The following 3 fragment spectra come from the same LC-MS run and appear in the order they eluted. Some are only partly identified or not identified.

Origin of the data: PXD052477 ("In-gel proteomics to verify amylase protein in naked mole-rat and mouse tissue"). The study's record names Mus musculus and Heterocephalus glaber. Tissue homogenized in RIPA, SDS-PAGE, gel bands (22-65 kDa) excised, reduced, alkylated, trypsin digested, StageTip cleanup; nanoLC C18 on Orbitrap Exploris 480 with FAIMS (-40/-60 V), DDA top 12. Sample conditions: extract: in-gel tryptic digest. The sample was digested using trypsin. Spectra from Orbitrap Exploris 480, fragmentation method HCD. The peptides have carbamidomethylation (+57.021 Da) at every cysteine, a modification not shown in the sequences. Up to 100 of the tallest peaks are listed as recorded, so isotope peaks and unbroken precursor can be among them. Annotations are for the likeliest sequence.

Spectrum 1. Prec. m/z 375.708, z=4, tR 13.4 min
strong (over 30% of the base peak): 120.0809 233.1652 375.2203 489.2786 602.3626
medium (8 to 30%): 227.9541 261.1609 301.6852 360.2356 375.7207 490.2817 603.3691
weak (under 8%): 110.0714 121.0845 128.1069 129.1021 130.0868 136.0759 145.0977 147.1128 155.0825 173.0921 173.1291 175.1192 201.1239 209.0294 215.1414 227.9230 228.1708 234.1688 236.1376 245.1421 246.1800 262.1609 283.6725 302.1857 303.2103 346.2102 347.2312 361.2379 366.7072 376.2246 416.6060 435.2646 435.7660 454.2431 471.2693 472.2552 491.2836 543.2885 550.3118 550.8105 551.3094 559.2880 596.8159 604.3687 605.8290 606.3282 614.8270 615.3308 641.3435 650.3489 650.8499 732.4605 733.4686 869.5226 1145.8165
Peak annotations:
147.1128 → y1 +K
246.1800 → y2 +V
347.2312 → y3 +T
732.4605 → y7
869.5226 → y8 +H
435.2646 → y8^2
550.3118 → y10^2 +TE
614.8270 → y11^2 +E
650.3489 → y12^2 +A
201.1239 → b2 +VT
129.1021 → y1-H2O
130.0868 → y1-NH3
228.1708 → y2-H2O
215.1414 → y4-NH3^2
605.8290 → y11-H2O^2
641.3435 → y12-H2O^2
173.1291 → a2
110.0714 → imm H
435.7660 → y8^2+i
550.8105 → y10^2+i
551.3094 → y10^2+2i
606.3282 → y11-H2O^2+i
615.3308 → y11^2+i
650.8499 → y12^2+i
733.4686 → y7+i
Leading candidate: VTAETEHGKTVTVK - 90%
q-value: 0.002
Order not fixed by the main ion series: V1-T2, T5-E6, G8-V11

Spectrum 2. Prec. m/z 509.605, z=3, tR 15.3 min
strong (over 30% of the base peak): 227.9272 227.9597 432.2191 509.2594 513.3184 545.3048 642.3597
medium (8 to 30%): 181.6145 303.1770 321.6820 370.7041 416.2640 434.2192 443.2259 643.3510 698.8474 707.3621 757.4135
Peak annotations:
432.2191 → y3 +QER
545.3048 → y4 +L
642.3597 → y5 +P
321.6820 → y5^2
707.3621 → y11^2
443.2259 → b7^2
698.8474 → y11-NH3^2
434.2192 → b7-H2O^2
Leading candidate: LQDRDKEPLQER - 80%; alternatively another sequence or form - 20%

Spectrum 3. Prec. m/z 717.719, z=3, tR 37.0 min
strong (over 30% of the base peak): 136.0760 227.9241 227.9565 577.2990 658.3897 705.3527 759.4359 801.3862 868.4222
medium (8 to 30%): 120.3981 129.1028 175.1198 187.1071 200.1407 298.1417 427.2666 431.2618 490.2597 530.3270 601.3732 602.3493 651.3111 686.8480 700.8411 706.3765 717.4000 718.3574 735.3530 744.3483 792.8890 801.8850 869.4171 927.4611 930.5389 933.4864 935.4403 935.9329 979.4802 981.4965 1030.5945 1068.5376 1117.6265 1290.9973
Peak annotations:
431.2618 → y4
530.3270 → y5 +V
601.3732 → y6 +A
658.3897 → y7 +G
759.4359 → y8 +T
1030.5945 → y11 +TGL
1117.6265 → y12 +S
933.4864 → y19^2
187.1071 → b2 +SV
935.4403 → b9
129.1028 → y1-H2O
Leading candidate: SVVM[Oxidation]GTKDTVSTGLTGAVNVAK - 90%
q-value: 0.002
Taxon: Heterocephalus glaber
Order not fixed by the main ion series: S1-V2, M4-T9, T12-L14, N19-K22
Likely also present: KALDYVQDHSSGVSNEASIYQSSIDR (4+), giving y1 175.1198, b2 200.1407, y4 490.2597, y5 577.2990, y6 705.3527, y7 868.4222, y8 981.4965, y9 1068.5376